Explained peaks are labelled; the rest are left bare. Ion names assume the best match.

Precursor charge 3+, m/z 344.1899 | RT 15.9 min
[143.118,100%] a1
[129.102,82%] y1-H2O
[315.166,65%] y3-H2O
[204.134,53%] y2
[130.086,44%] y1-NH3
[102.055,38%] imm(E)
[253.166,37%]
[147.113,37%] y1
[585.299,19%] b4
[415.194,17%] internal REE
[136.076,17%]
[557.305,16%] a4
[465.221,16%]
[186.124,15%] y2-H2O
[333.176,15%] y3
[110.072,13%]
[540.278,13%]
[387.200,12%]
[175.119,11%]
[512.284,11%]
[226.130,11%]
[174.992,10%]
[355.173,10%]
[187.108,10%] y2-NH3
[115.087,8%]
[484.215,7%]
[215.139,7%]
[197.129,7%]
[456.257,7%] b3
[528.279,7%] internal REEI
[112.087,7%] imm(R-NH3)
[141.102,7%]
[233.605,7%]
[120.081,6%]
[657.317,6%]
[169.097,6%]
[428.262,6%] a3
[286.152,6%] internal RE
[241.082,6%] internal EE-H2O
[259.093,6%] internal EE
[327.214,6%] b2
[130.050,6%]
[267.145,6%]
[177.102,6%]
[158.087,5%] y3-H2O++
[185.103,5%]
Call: [Carbamidomethyl]-LREEIEGK
Confidence in the match: 65%
Other contenders: none in contention
Neutral mass: 1029.548 Da

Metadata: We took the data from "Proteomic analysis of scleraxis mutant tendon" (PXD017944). Derived from Mus musculus. Experimental condition: material: plantaris tendon; genotype: wild type; treatment: mechanical overload; time: 14 days overload; extract: 4 M guanidine-HCl soluble fraction. Enzyme used for proteolysis: trypsin. Instrument for these spectra: Q Exactive.